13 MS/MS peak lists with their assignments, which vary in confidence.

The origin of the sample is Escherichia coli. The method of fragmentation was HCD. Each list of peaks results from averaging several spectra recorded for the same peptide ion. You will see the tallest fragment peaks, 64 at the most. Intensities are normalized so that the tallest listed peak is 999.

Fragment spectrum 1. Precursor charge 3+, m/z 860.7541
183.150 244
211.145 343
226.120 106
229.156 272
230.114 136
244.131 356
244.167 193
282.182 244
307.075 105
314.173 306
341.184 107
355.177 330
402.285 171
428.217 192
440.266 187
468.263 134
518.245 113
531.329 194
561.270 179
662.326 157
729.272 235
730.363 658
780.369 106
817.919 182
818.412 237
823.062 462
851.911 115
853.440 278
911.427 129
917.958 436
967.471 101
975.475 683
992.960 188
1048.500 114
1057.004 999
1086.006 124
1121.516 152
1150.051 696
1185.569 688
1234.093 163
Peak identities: 402.285 y3+ +VRK, 531.329 y4+ +E, 817.919 y14++, 853.440 y15++ +A, 917.958 y16++ +E, 975.475 y17++ +D, 1057.004 y18++ +Y, 1150.051 y19++ +W, 1185.569 y20++ +A, 1234.093 y21++ +P, 823.062 y21+++, 211.145 b2+ +IP, 282.182 b3+ +A, 468.263 b4+ +W, 1048.500 y18-NH3++, 183.150 a2+, 440.266 a4+, 355.177 int(PAW), 518.245 int(PAWY), 818.412 y14++ iso1
Ranked matches:
- IPAWYDEAGNVYVGRNEDEVRK | 0.90
Calculated mass: 2579.2405 Da
Species: Escherichia coli
Residues the ladder does not order: G9-D18, V20-K22

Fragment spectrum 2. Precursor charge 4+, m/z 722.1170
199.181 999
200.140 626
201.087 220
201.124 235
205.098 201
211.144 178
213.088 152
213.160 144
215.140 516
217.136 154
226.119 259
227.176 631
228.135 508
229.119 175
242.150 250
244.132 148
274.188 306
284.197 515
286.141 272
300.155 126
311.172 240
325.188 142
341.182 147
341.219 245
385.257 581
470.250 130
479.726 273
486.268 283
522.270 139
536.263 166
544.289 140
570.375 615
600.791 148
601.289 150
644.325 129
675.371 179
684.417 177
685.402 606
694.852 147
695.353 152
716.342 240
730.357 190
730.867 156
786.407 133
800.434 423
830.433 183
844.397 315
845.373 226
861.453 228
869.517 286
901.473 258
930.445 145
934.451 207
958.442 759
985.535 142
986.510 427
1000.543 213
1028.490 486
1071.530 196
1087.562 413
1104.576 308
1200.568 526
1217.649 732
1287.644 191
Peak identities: 385.257 y3+ +PIR, 570.375 y5+ +GK, 685.402 y6+ +N(deam), 800.434 y7+ +D, 986.510 y8+ +W, 1087.562 y9+ +T, 544.289 y9++, 1287.644 y11+ +AE, 644.325 y11++, 694.852 y12++ +T, 730.357 y13++ +A, 300.155 b3+ +IAD, 716.342 b6+ +RME, 844.397 b7+ +Q, 958.442 b8+ +N, 479.726 b8++, 1071.530 b9+ +L, 536.263 b9++, 1200.568 b10+ +E, 600.791 b10++, 930.445 a8+, 226.119 int(ATA-H2O), 244.132 int(ATA), 601.289 b10++ iso1, 695.353 y12++ iso1, 730.867 y13++ iso1
Ranked matches:
- IADRMEQNLELLATAETWDN(deam)GKPIR | 0.99
Calculated mass: 2884.4389 Da
Species: Escherichia coli
Residues the ladder does not order: I1-D3, R4-E6, A15-E16, G21-K22, P23-R25

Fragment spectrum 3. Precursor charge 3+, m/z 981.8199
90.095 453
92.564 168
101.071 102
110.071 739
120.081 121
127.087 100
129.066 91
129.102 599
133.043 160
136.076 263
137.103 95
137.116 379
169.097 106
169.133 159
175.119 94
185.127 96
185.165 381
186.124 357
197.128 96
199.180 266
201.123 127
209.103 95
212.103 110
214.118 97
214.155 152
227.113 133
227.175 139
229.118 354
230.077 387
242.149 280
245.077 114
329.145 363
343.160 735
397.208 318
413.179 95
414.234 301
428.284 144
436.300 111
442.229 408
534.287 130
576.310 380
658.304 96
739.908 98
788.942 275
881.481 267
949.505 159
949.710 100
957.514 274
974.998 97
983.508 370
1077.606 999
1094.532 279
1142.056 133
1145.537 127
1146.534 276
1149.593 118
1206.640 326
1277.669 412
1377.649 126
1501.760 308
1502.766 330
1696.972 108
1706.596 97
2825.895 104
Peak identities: 881.481 y8+, 1077.606 y10+ +PV, 1206.640 y11+ +E, 1277.669 y12+ +A, 1501.760 y14+ +SH, 1145.537 y21++, 229.118 b2+ +ID, 343.160 b3+ +N, 442.229 b4+ +V, 129.102 y1-H2O+, 1094.532 b10-H2O+, 201.123 a2+, 414.234 a4+, 329.145 int(DNV), 397.208 int(AEPV), 413.179 int(PNSN), 110.071 imm. H, 120.081 imm. F, 133.043 imm. C(cam), 1502.766 y14+ iso1
Ranked matches:
- IDNVLVC(cam)PNSNCISHAEPVSSSFAVRK | 0.90
Calculated mass: 2942.4379 Da
Species: Escherichia coli
Residues the ladder does not order: I1-D2, L5-V6, C7-I13, S14-H15, P18-V19, S20-K27

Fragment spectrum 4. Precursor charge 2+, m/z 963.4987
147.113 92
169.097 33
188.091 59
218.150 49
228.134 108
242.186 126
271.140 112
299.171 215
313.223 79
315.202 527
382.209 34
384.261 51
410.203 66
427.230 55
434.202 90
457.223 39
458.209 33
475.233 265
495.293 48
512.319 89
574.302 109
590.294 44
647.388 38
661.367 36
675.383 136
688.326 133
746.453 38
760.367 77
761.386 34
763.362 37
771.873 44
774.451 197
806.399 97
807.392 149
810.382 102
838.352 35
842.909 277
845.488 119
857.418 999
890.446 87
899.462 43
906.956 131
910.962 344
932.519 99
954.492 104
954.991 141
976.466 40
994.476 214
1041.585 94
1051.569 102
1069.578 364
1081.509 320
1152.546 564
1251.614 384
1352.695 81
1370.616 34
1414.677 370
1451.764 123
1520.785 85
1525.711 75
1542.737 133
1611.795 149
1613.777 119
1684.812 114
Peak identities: 147.113 y1+ +K, 218.150 y2+ +A, 315.202 y3+ +P, 475.233 y4+ +C(cam), 574.302 y5+ +V, 760.367 y7+ +GE, 857.418 y8+ +P, 994.476 y9+ +H, 1081.509 y10+ +S, 1152.546 y11+ +A, 1251.614 y12+ +V, 1414.677 y13+ +Y, 1542.737 y14+ +Q, 771.873 y14++, 1613.777 y15+ +A, 807.392 y15++, 1684.812 y16+ +A, 842.909 y16++, 906.956 y17++ +K, 242.186 b2+ +IK, 313.223 b3+ +A, 384.261 b4+ +A, 512.319 b5+ +Q, 675.383 b6+ +Y, 774.451 b7+ +V, 845.488 b8+ +A, 932.519 b9+ +S, 1069.578 b10+ +H, 1352.695 b13+ +PGE, 1451.764 b14+ +V, 1611.795 b15+ +C(cam), 806.399 b15++, 890.446 b17++ +PA, 457.223 y4-H2O+, 458.209 y4-NH3+, 976.466 y9-H2O+, 1525.711 y14-NH3+, 763.362 y14-NH3++, 495.293 b5-NH3+, 1051.569 b10-H2O+, 647.388 a6+, 746.453 a7+, 1041.585 a10+, 954.492 precursor-H2O++, 954.991 precursor-NH3++, 169.097 int(PA), 271.140 int(AAQ), 434.202 int(AAQY)
Ranked matches:
- IKAAQYVASHPGEVC(cam)PAK | 0.99
Calculated mass: 1924.9829 Da
Species: Escherichia coli
Residues the ladder does not order: G12-E13

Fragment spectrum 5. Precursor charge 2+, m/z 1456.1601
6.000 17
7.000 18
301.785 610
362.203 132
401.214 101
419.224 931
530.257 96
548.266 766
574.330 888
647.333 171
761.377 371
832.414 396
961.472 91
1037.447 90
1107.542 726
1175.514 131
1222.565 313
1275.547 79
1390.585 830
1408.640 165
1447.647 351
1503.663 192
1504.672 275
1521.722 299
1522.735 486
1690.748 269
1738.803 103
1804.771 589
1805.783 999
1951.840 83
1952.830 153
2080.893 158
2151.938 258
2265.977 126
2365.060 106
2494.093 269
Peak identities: 362.203 y3+ +SQK, 419.224 y4+ +G, 548.266 y5+ +E, 647.333 y6+ +V, 761.377 y7+ +N, 832.414 y8+ +A, 1107.542 y10+ +FQ, 1222.565 y11+ +D, 1408.640 y12+ +W, 1521.722 y13+ +L, 1037.447 b9+, 1275.547 b11+ +HT, 1390.585 b12+ +D, 1503.663 b13+ +L, 1804.771 b15+ +WD, 1951.840 b16+ +F, 401.214 y4-H2O+, 530.257 y5-H2O+, 1447.647 precursor-NH3++, 1504.672 b13+ iso1, 1522.735 y13+ iso1, 1805.783 b15+ iso1, 1952.830 b16+ iso1
Ranked matches:
- ISGEEDRYSHTDLWDFQANVEGSQK | 0.99
Calculated mass: 2910.3056 Da
Species: Escherichia coli
Residues the ladder does not order: I1-S9, H10-T11, S23-K25

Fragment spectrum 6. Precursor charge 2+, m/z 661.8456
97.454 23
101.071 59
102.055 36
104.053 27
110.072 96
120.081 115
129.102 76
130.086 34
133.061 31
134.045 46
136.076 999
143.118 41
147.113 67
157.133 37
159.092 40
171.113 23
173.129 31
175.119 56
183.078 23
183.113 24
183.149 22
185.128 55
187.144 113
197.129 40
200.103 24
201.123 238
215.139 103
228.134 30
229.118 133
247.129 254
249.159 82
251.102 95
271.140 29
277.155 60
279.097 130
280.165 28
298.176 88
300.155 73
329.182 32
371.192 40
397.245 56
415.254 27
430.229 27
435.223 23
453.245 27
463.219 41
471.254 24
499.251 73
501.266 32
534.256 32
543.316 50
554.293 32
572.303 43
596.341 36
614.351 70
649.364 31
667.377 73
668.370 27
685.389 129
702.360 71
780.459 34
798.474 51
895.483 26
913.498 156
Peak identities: 134.045 y1+ +N(deam), 247.129 y2+ +I, 215.139 b2+ +IT, 415.254 b4+ +TV, 543.316 b5+ +Q, 614.351 b6+ +A, 685.389 b7+ +A, 798.474 b8+ +I, 913.498 b9+ +D, 229.118 y2-H2O+, 197.129 b2-H2O+, 298.176 b3-H2O+, 397.245 b4-H2O+, 596.341 b6-H2O+, 667.377 b7-H2O+, 780.459 b8-H2O+, 895.483 b9-H2O+, 187.144 a2+, 157.133 int(AI-CO), 173.129 int(TV-CO), 183.113 int(TV-H2O), 185.128 int(AI), 200.103 int(QA), 201.123 int(TV), 228.134 int(VQ), 249.159 int(YI-CO), 251.102 int(DY-CO), 271.140 int(QAA), 277.155 int(YI), 279.097 int(DY), 300.155 int(AID), 329.182 int(TVQ), 371.192 int(AAID), 430.229 int(TTVQ), 463.219 int(AIDY), 101.071 imm. Q, 136.076 imm. Y, 668.370 b7-H2O+ iso1
Ranked matches:
- ITTVQAAIDYIN(deam) | 0.99
Calculated mass: 1321.6765 Da
Species: Escherichia coli
Residues the ladder does not order: I1-T2, T3-V4

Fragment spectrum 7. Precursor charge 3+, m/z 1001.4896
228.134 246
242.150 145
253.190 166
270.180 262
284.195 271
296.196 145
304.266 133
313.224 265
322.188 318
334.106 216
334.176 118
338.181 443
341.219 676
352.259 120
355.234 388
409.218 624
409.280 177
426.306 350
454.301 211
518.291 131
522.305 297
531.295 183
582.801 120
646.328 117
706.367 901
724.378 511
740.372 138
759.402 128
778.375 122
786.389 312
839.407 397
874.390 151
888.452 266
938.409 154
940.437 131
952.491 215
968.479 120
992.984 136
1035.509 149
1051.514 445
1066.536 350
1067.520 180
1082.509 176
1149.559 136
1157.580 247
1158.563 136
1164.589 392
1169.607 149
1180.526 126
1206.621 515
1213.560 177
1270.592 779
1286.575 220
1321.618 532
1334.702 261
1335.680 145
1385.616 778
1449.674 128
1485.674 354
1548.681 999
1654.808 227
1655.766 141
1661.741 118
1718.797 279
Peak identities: 531.295 y4+, 646.328 y5+ +D, 759.402 y6+ +L, 888.452 y7+ +E, 1051.514 y8+ +Y, 1164.589 y9+ +L, 582.801 y9++, 1334.702 y11+ +GI, 322.188 b3+ +IAH, 1035.509 b9+
Ranked matches:
- IAHLN(deam)GNQWGFGWN(deam)AGILYELDKNNR | 0.60
- IAHLN(deam)GN(deam)QWGFGWNAGILYELDKNNR | 0.15
- IAHLNGN(deam)QWGFGWN(deam)AGILYELDKNNR | 0.10
The peaks do not settle the modification site.
Species: Escherichia coli

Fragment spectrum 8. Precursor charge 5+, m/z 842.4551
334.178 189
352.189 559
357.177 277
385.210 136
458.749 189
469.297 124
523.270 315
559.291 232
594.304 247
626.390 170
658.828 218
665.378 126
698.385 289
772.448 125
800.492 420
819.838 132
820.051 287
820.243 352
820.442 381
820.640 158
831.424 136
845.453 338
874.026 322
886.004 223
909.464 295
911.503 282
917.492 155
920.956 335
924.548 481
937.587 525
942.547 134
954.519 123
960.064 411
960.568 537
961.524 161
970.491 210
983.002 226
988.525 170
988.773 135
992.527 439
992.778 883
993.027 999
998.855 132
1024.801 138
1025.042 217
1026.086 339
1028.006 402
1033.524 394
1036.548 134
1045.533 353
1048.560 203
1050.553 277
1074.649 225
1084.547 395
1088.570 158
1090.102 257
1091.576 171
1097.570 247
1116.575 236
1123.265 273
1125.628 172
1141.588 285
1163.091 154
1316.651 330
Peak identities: 911.503 y7+, 1048.560 y8+ +H, 831.424 y13++, 909.464 y15++ +GV, 983.002 y16++ +F, 1033.524 y17++ +T, 1097.570 y18++ +K, 1163.091 y19++ +M, 998.855 y25+++, 1036.548 y26+++ +I, 1123.265 y28+++ +PY, 819.838 y35^5, 626.390 b6+, 665.378 b12++, 772.448 b14++ +IT, 886.004 b16++ +LN, 942.547 b17++ +L, 1088.570 y18-H2O++, 357.177 int(IEN), 385.210 int(GDLV), 820.051 y35^5 iso1, 820.243 y35^5 iso2, 820.442 y35^5 iso3
Ranked matches:
- IKGDLVSKPYIDITLNLMKTFGVEIENQHYQQFVVK | 0.90
Calculated mass: 4207.2391 Da
Species: Escherichia coli
Residues the ladder does not order: K2-V6, S7-K8, P9-Y10, I13-T14, L15-N16, G22-V23, E24-Q28, Y30-K36

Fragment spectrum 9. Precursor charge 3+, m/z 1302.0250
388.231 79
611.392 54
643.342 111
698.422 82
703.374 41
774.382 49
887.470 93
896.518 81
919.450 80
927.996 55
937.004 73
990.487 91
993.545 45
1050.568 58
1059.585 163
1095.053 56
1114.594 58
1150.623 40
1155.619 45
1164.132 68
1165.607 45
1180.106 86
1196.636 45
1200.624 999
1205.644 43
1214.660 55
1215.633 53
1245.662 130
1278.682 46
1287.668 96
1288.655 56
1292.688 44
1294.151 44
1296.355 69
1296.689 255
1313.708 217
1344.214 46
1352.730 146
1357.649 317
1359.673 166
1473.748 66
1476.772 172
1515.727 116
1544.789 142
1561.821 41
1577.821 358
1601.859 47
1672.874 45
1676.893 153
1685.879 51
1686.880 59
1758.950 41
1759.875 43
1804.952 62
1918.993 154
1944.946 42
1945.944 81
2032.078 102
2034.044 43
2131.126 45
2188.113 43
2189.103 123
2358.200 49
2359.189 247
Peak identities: 388.231 y3+ +VNR, 703.374 y6+ +VTD, 919.450 y8+ +SE, 990.487 y9+ +A, 1200.624 y11+ +PI, 1313.708 y12+ +L, 1476.772 y13+ +Y, 1577.821 y14+ +T, 1676.893 y15+ +V, 1804.952 y16+ +Q, 1918.993 y17+ +N, 2032.078 y18+ +I, 2131.126 y19+ +V, 611.392 b5+, 698.422 b6+ +S, 896.518 b8+ +PT, 1059.585 b9+ +Y, 1245.662 b10+ +W, 1473.748 b12+ +NN, 1544.789 b13+ +A, 1672.874 b14+ +K, 887.470 b15++ +T, 937.004 b16++ +V, 993.545 b17++ +I, 1050.568 b18++ +N, 1114.594 b19++ +Q, 1164.132 b20++ +V, 1214.660 b21++ +T, 1352.730 b23++ +YL, 1296.689 y12-NH3+, 927.996 b16-H2O++, 1155.619 b20-NH3++, 1205.644 b21-H2O++, 1287.668 b22-NH3++, 1344.214 b23-NH3++, 1296.355 precursor-NH3+++
Ranked matches:
- IVLERSPTYWNNAKTVINQVTYLPIASEVTDVNR | 0.99
Calculated mass: 3903.0531 Da
Species: Escherichia coli
Residues the ladder does not order: I1-R5, P7-T8, P24-I25, S27-E28, V29-D31, V32-R34

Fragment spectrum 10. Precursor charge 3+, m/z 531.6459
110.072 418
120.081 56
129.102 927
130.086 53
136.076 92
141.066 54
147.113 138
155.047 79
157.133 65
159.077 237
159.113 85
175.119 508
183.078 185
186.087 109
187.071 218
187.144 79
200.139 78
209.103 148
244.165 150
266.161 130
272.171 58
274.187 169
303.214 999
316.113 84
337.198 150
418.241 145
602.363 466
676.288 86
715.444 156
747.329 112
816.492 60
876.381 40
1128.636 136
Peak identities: 175.119 y1+ +R, 303.214 y2+ +K, 418.241 y3+ +N(deam), 602.363 y5+ +AL, 715.444 y6+ +I, 816.492 y7+ +T, 1128.636 y11+, 200.139 b2+ +KA, 337.198 b3+ +H, 141.066 int(SA-H2O), 159.077 int(SA), 209.103 int(AH), 266.161 int(HK), 110.072 imm. H
Ranked matches:
- KAHKPGSATIALN(deam)KR | 0.99
Calculated mass: 1591.9158 Da
Species: Escherichia coli
Residues the ladder does not order: K1-A2, P5-A8, A11-L12

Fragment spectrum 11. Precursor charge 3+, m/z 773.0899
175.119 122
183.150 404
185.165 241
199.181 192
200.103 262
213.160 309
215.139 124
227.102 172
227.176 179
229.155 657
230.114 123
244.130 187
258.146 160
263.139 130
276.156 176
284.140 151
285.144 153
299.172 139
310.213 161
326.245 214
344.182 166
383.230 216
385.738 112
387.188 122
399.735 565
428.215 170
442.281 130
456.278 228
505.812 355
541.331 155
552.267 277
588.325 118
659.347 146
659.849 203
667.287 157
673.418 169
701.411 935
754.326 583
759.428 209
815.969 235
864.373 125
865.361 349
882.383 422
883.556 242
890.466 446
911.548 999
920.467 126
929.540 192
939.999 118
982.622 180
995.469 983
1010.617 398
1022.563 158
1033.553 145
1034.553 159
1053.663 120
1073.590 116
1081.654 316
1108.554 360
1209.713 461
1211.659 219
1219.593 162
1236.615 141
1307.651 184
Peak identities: 276.156 y2+ +EK, 552.267 y4+ +FE, 754.326 y6+ +SD, 882.383 y7+ +Q, 995.469 y8+ +L, 1108.554 y9+ +I, 1236.615 y10+ +Q, 1307.651 y11+ +A, 588.325 b5+, 701.411 b6+ +L, 399.735 b7++ +P, 911.548 b8+ +I, 456.278 b8++, 1010.617 b9+ +V, 505.812 b9++, 1081.654 b10+ +A, 541.331 b10++, 1209.713 b11+ +Q, 258.146 y2-H2O+, 387.188 y3-H2O+, 864.373 y7-H2O+, 865.361 y7-NH3+, 1219.593 y10-NH3+, 673.418 a6+, 883.556 a8+, 982.622 a9+, 1053.663 a10+, 185.165 int(IV-CO), 199.181 int(IL-CO), 200.103 int(AQ), 213.160 int(IV), 227.176 int(IL), 299.172 int(VAQ), 310.213 int(PIV)
Ranked matches:
- IRNFGLPIVAQILQSDFEEK | 0.99
Calculated mass: 2316.2478 Da
Residues the ladder does not order: I1-G5, S15-D16, F17-E18, E19-K20

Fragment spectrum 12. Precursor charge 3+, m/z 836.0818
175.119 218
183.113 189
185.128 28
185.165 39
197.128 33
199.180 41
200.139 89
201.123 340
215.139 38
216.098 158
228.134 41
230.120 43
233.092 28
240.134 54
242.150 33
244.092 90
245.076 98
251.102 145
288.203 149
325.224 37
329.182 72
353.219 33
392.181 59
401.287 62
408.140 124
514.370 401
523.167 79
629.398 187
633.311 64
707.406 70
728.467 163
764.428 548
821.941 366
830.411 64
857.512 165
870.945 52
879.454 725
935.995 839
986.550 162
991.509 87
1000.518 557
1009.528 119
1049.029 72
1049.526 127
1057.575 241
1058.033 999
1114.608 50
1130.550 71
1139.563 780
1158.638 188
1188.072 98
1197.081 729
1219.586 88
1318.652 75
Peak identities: 175.119 y1+ +R, 288.203 y2+ +L, 401.287 y3+ +L, 514.370 y4+ +I, 629.398 y5+ +D, 728.467 y6+ +V, 857.512 y7+ +E, 986.550 y8+ +E, 1158.638 y10+ +TA, 707.406 y12++ +RV, 764.428 y13++ +N, 821.941 y14++ +D, 879.454 y15++ +D, 935.995 y16++ +I, 1000.518 y17++ +E, 1058.033 y18++ +N(deam), 1139.563 y19++ +Y, 1197.081 y20++ +D, 392.181 b3+ +IDY, 870.945 y15-NH3++, 991.509 y17-H2O++, 1049.029 y18-H2O++, 1049.526 y18-NH3++, 1130.550 y19-H2O++, 1188.072 y20-H2O++, 201.123 a2+, 830.411 precursor-NH3+++, 245.076 int(N(deam)E), 408.140 int(YN(deam)E), 523.167 int(DYN(deam)E)
Ranked matches:
- IDYN(deam)EIDDNRVTAEEVDILLR | 0.99
Calculated mass: 2505.2235 Da
Species: Escherichia coli
Residues the ladder does not order: R10-V11, T12-A13

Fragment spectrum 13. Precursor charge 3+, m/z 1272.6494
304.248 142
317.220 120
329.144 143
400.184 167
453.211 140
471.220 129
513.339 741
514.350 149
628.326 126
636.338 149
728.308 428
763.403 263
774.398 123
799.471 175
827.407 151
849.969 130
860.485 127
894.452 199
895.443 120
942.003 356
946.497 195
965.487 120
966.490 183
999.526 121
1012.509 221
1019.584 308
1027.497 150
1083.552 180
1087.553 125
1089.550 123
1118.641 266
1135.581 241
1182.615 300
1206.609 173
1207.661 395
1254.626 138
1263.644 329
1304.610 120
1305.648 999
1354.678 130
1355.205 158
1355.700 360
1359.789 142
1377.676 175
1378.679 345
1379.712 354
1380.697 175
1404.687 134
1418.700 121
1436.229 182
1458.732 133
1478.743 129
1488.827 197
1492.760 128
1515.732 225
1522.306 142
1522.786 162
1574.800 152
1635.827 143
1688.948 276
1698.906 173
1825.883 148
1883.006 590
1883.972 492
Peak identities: 317.220 y3+ +GLK, 513.339 y5+ +PV, 1019.584 y9+, 1118.641 y10+ +V, 1359.789 y12+ +QL, 1488.827 y13+ +E, 1688.948 y15+ +SL, 1012.509 b9+, 1083.552 b10+ +A, 1182.615 b11+ +V, 514.350 y5+ iso1
Ranked matches:
- IDEQGNKQVAVSGWQEN(deam)SGVSLEQLVETYLPVGLK | 0.90
Calculated mass: 3814.9265 Da
Species: Escherichia coli
Residues the ladder does not order: I1-V9, S12-V20, S21-L22, Q24-L25, E27-L30, P31-V32, G33-K35